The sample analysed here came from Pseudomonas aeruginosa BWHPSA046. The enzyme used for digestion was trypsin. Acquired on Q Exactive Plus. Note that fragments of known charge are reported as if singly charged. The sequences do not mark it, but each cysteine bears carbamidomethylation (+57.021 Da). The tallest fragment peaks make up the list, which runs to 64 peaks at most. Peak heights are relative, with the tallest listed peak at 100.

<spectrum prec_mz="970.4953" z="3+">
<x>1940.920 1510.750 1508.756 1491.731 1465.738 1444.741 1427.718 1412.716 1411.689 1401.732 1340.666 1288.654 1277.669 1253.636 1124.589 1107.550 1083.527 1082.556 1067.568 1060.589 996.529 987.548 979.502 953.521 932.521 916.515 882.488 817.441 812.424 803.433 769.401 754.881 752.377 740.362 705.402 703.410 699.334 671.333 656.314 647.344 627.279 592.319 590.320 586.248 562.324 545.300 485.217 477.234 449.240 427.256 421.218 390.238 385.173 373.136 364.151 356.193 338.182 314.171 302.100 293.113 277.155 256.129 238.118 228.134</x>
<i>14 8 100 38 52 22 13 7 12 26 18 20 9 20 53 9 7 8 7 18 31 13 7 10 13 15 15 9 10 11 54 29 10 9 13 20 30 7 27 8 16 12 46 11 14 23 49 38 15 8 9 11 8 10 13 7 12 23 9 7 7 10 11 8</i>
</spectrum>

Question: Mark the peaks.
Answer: {"y2": 338.182, "y3": 485.217, "y4": 656.314, "y5": 769.401, "y6": 882.488, "y7": 996.529, "y8": 1067.568, "y9": 1124.589, "y10": 1253.636, "y11": 1340.666, "y12": 1411.689, "y13": 1508.756, "y13++": 754.881, "b3": 314.171, "b4": 477.234, "b5": 590.320, "b6": 703.410, "b8": 817.441, "b9": 916.515, "b10": 987.548, "b13": 1288.654, "b14": 1401.732, "y3-CH4SO": 421.218, "y4-CH4SO": 592.319, "y5-CH4SO": 705.402, "y5-NH3": 752.377, "y7-NH3": 979.502, "y9-CH4SO": 1060.589, "y9-NH3": 1107.550, "y13-NH3": 1491.731, "b25-H2O++": 1277.669, "a4": 449.240, "a5": 562.324, "internal NI": 228.134, "internal PAS-H2O": 238.118, "internal PAS": 256.129, "internal YL": 277.155, "internal EY": 293.113, "internal ADD": 302.100, "internal GANI": 356.193, "internal AEY": 364.151, "internal AADD": 373.136, "internal PASE": 385.173, "internal YLI": 390.238}

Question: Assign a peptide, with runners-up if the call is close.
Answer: LAEYLIGGVAADDLPASEGANILK[Carbamyl]M[Oxidation]YR
Chance of being right: 0.90

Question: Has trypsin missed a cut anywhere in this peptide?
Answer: There are none.

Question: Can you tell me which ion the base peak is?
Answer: m/z 1508.756 is assigned as y13, that is, the last 13 residues (PASEGANILKMYR), charge 1+.